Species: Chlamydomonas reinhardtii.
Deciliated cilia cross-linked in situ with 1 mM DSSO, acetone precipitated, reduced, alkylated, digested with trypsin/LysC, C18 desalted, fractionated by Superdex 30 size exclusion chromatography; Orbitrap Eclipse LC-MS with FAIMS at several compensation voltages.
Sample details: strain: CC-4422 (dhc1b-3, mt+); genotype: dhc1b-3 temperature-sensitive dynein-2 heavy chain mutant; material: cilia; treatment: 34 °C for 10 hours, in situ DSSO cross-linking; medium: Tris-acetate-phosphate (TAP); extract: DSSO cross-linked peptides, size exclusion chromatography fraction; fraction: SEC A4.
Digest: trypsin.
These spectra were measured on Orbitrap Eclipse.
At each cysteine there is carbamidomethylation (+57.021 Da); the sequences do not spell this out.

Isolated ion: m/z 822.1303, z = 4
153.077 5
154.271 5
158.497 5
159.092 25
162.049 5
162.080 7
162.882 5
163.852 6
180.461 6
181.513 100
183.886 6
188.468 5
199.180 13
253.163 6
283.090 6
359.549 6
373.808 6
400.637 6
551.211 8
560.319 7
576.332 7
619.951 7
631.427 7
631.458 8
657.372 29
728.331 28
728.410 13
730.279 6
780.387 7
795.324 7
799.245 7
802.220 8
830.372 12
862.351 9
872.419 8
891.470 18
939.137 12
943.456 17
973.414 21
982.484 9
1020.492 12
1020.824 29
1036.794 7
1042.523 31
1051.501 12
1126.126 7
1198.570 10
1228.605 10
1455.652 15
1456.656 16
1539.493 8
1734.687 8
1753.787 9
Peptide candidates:
#1 VAEALECGIVWINCSQPCFCYAPWGGIK: 90%
Precursor error: +0.2 ppm | Matched intensity: 37% | Bonds covered: 11 of 27 | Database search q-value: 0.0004 | Organism: Chlamydomonas reinhardtii | Measured neutral mass: 3284.492 Da | Order not shown by the fragments: V1-G8, I12-Q16, P17-C18, W24-K28
Fragment ions:
153.077 5 n/a
154.271 5 n/a
158.497 5 n/a
159.092 25 imm. W
162.049 5 n/a
162.080 7 n/a
162.882 5 n/a
163.852 6 n/a
180.461 6 n/a
181.513 100 n/a
183.886 6 n/a
188.468 5 n/a
199.180 13 n/a
253.163 6 n/a
283.090 6 n/a
359.549 6 n/a
373.808 6 n/a
400.637 6 n/a
551.211 8 n/a
560.319 7 y5
576.332 7 n/a
619.951 7 n/a
631.427 7 n/a
631.458 8 n/a
657.372 29 y6
728.331 28 y12²⁺
728.410 13 y7
730.279 6 n/a
780.387 7 n/a
795.324 7 n/a
799.245 7 n/a
802.220 8 n/a
830.372 12 b8
862.351 9 n/a
872.419 8 n/a
891.470 18 y8
939.137 12 n/a
943.456 17 b9
973.414 21 n/a
982.484 9 n/a
1020.492 12 n/a
1020.824 29 n/a
1036.794 7 n/a
1042.523 31 b10
1051.501 12 y9
1126.126 7 n/a
1198.570 10 y10
1228.605 10 b11
1455.652 15 y12
1456.656 16 y12 isotope
1539.493 8 n/a
1734.687 8 n/a
1753.787 9 n/a